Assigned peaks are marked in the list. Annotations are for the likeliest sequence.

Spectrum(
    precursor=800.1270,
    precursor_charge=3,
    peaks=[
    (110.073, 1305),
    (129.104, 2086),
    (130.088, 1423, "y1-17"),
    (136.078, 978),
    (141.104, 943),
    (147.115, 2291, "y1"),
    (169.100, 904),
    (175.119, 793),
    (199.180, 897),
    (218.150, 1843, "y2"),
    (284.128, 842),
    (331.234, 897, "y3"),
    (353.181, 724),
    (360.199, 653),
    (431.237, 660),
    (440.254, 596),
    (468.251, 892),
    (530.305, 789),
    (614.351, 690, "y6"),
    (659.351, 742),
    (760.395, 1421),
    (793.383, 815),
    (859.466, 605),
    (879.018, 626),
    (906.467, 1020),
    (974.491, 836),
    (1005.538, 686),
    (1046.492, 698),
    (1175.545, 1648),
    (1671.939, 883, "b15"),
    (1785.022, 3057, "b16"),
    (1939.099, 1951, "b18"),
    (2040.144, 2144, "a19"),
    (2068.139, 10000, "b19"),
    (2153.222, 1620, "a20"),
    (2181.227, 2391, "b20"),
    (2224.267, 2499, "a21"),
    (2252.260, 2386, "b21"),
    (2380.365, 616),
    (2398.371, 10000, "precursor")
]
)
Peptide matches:
1) STITSREVQTSVRLLLPGELAK - strong
Modified residues: none
Precursor mass error: +0.0 ppm
Backbone bonds with an ion: 6 of 21
Protein match: Histone H2B (LOC118278906, A0A9R0DHW5)
Protein positions: 86-107
Species: Spodoptera frugiperda
Observed mass: 2397.359 Da

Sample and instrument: The study covers Spodoptera frugiperda and Trichoplusia ni. Sample details: strain: Sf21; material: cells; extract: tryptic peptides, high pH reversed-phase prefractionated; method: MaxQuant Andromeda peak list, HCD FTMS. Protease for the digest: trypsin. Charge deconvolution was applied to those fragments whose charge was readable.